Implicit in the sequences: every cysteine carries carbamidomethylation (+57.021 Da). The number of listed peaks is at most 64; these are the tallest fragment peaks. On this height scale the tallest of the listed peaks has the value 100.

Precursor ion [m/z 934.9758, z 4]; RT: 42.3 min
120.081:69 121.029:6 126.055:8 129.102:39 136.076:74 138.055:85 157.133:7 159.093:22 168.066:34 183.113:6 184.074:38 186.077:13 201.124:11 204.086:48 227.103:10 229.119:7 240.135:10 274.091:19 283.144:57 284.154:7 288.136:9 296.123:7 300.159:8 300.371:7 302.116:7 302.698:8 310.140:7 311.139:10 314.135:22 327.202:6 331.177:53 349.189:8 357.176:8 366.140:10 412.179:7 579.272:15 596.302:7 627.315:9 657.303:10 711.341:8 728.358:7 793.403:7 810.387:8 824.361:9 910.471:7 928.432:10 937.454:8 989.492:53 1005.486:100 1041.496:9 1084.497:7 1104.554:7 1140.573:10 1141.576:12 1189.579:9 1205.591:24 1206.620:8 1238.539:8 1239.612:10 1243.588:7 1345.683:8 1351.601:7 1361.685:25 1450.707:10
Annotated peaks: y2 +W(ox)K (349.189); y4 +TE (579.272); y6 +TI (793.403); y8 +PD (1005.486); y9 +V (1104.554); y10 +T (1205.591); y12 +GV (1361.685); b2 +YF (311.139); b6 (824.361); b7 +I (937.454); b9 +WD (1238.539); b11 +LV (1450.707); y1-H2O (129.102); y2-H2O (331.177); a2 (283.144); internal PDT-H2O (296.123); internal PDT (314.135); internal GVAE (357.176); internal PETWI (627.315); internal PDTITE (657.303); imm(F) (120.081); imm(Y) (136.076); imm(W) (159.093)
Likeliest peptide: YFPETWIWDLVVVNSAGVAEVGVTVPDTITEW(ox)K
Match confidence: 40%
Alternative assignments: none of these 60%
Observed mass: 3735.874 Da

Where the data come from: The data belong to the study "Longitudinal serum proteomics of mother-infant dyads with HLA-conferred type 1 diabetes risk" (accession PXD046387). The sample was prepared from Homo sapiens. Proteins were proteolysed with trypsin. Spectra were acquired by HCD fragmentation; the instrument was Q Exactive HF.